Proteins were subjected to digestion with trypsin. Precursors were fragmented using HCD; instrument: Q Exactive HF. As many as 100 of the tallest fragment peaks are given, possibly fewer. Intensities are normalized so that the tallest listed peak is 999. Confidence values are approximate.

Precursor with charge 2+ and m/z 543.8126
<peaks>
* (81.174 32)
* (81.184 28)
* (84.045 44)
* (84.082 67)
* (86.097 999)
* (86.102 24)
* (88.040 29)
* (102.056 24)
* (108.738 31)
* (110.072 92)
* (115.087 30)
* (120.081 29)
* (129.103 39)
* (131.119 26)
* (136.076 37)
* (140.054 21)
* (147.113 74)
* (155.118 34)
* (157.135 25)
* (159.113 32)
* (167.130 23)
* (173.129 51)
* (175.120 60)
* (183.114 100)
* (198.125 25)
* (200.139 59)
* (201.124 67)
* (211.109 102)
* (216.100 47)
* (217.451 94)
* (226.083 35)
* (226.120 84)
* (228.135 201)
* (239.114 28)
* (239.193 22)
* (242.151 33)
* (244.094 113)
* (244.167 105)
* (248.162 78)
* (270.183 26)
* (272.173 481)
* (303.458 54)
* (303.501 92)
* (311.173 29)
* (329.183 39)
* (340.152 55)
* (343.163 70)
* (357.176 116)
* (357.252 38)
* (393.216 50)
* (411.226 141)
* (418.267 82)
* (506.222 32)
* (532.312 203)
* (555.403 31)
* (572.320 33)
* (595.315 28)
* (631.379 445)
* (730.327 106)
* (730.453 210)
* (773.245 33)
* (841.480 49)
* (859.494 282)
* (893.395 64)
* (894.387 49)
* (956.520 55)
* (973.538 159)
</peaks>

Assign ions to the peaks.
- 147.113: y1
- 248.162: y2
- 418.267: y4
- 532.312: y5
- 631.379: y6
- 730.453: y7
- 859.494: y8
- 973.538: y9
- 228.135: b2
- 357.176: b3
- 129.103: y1-18
- 841.480: y8-18
- 956.520: y9-17
- 211.109: b2-17
- 340.152: b3-17
- 200.139: a2
- 329.183: a3
- 216.100: int(NE-28)
- 226.083: int(NE-18)
- 244.094: int(NE)
- 343.163: int(NEV)
- 84.045: imm(E-18)
- 84.082: imm(K-17)
- 86.097: imm(L/I)
- 102.056: imm(E)

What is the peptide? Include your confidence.
INEVVNGLTK
Reliability: 99%
Alternatives: none

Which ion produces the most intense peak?
That peak, m/z 86.097, is imm(L/I): the immonium ion of leucine or isoleucine.

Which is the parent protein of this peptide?
Platelet-activating factor acetylhydrolase IB subunit beta homolog (Paf-AHalpha, Q9VXP4), residues 151 to 160.

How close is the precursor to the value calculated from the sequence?
Computed m/z 543.8113, giving +2.4 ppm error.